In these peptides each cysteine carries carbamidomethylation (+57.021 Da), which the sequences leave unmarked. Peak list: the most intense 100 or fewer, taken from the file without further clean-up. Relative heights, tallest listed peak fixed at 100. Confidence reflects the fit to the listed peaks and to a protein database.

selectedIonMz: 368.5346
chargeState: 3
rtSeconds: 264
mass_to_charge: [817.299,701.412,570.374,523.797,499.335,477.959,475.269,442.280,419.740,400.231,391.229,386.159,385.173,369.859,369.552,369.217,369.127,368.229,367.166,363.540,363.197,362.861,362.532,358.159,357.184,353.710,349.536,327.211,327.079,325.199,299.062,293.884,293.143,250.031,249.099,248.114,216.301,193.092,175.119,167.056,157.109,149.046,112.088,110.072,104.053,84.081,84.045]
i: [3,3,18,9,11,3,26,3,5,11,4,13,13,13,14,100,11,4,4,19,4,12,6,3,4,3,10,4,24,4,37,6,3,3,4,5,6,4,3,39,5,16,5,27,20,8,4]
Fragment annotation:
499.34 y4
570.37 y5
701.41 y6
419.74 y7++
248.11 b2-H2O
249.10 b2-NH3
385.17 b3-H2O
386.16 b3-NH3
193.09 b3-H2O++
362.53 p-H2O+++
362.86 p-NH3+++
84.05 immonium Q-NH3
84.08 immonium K-NH3
104.05 immonium M
110.07 immonium H
112.09 immonium R-NH3
363.20 p-NH3+++ isotope
First choice: QHHMAVRPK
Probability correct: 99%
Mods: none; Formula: C47H78N18O11S; Monoisotopic mass: 1102.5818 Da; Error: +0.1 ppm; Cleavages seen: 4 of 8; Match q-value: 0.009; Protein match: Amidohydrolase-related domain-containing protein (FRAAL4879, Q0RG69); Residues: 282-290; Species: Frankia alni; Precursor neutral mass: 1102.582 Da; Order taken from the database: Q1-H2, V6-K9

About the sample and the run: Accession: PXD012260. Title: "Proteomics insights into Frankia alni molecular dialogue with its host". Sampled organism(s): Frankia alni ACN14a. Conditions of this sample: strain: ACN14a. Proteins were cut into peptides with trypsin. The mass spectrometer used for acquisition was Q Exactive.